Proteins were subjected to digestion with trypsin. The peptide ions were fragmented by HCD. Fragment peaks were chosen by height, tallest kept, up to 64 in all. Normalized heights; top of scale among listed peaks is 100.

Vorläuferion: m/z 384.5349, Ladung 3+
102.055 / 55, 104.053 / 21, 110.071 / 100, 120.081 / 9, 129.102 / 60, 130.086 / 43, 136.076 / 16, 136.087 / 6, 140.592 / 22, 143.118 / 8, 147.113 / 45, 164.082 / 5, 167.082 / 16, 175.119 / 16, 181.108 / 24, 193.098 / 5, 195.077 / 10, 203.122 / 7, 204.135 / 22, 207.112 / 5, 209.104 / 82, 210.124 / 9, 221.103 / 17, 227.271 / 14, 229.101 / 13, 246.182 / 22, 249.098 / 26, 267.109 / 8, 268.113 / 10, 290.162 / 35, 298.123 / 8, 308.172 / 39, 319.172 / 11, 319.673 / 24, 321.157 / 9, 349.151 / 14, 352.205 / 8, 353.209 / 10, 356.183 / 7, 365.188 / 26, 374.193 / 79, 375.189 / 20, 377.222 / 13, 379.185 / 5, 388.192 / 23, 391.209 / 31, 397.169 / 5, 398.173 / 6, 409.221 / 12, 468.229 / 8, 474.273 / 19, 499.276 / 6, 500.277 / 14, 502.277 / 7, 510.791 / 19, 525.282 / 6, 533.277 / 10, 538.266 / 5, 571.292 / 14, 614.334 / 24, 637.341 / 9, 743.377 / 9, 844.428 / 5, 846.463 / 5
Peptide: HAVTEAS(-h2o)PMVK 90%
PTMs: dehydration on S7
Elemental formula: C50H82N14O15S
Precursor error: +2.1 ppm
Matched intensity: 58%
Bonds covered: 8 of 10
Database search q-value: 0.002
Ions assigned:
mz,ion
102.055,imm. E
104.053,imm. M
110.071,imm. H
129.102,y_1-H2O
130.086,y_1-NH3
147.113,y_1
167.082,S(-h2o)P internal
181.108,a_2
209.104,b_2
229.101,PM internal
246.182,y_2
290.162,b_3-H2O
298.123,S(-h2o)PM internal
308.172,b_3
377.222,y_3
379.185,b_8-H2O^2+
388.192,b_8^2+
391.209,b_4-H2O
409.221,b_4
474.273,y_4
525.282,y_5-H2O
538.266,b_5
614.334,y_6
743.377,y_7
844.428,y_8